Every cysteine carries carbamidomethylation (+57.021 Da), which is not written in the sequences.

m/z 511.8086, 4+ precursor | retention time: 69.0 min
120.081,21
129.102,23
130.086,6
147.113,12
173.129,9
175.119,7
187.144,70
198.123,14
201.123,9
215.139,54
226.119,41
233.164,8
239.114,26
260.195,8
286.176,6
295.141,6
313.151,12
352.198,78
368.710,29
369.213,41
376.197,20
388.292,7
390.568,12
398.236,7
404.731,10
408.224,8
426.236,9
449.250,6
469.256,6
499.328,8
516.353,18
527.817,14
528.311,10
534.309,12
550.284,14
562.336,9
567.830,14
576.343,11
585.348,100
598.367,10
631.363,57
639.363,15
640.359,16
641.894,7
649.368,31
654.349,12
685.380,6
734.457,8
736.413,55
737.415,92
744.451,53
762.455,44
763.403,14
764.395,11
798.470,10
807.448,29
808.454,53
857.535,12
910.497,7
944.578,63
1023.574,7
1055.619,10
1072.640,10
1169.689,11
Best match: THLPLSLLPQSLLDQKIK
Reliability: 0.99
Other possibilities: none found
Formula: C94H162N24O26
Mass error: -1.9 ppm
Explained intensity: 50%
Measured neutral mass: 2043.205 Da
Order not fixed by the main ion series: T1-H2, S11-D14
Fragment ions:
120.081,21 <none>
129.102,23 <y1-H2O>
130.086,6 <y1-NH3>
147.113,12 <y1>
173.129,9 <int LS-CO>
175.119,7 <none>
187.144,70 <none>
198.123,14 <int PQ-CO>
201.123,9 <int LS>
215.139,54 <none>
226.119,41 <int PQ>
233.164,8 <none>
239.114,26 <b2>
260.195,8 <y2>
286.176,6 <none>
295.141,6 <int PQS-H2O>
313.151,12 <int PQS>
352.198,78 <b3>
368.710,29 <none>
369.213,41 <none>
376.197,20 <none>
388.292,7 <y3>
390.568,12 <y10+++>
398.236,7 <none>
404.731,10 <none>
408.224,8 <none>
426.236,9 <int LPQS>
449.250,6 <b4>
469.256,6 <none>
499.328,8 <y4-NH3>
516.353,18 <y4>
527.817,14 <y9-H2O++>
528.311,10 <y9-NH3++>
534.309,12 <none>
550.284,14 <none>
562.336,9 <b5>
567.830,14 <none>
576.343,11 <y10-H2O++>
585.348,100 <y10++>
598.367,10 <none>
631.363,57 <b6-H2O>
639.363,15 <none>
640.359,16 <none>
641.894,7 <y11++>
649.368,31 <b6>
654.349,12 <int PQSLLD>
685.380,6 <none>
734.457,8 <a7>
736.413,55 <none>
737.415,92 <none>
744.451,53 <none>
762.455,44 <b7>
763.403,14 <none>
764.395,11 <none>
798.470,10 <none>
807.448,29 <none>
808.454,53 <none>
857.535,12 <none>
910.497,7 <none>
944.578,63 <y8>
1023.574,7 <none>
1055.619,10 <y9-NH3>
1072.640,10 <y9>
1169.689,11 <y10>
Apparently also in the isolation window: TLAPGLFFR (2+, m/z 511.29): 175.119: y1, 215.139: b2, 286.176: b3, 469.256: y3, 639.363: y5, 736.413: y6, 807.448: y7

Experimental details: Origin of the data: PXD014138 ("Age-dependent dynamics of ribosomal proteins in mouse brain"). The sample was obtained from Mus musculus. Experimental condition: strain: CD-1 IGS. The digest was prepared with trypsin. The experiment used Orbitrap Fusion as its mass spectrometer.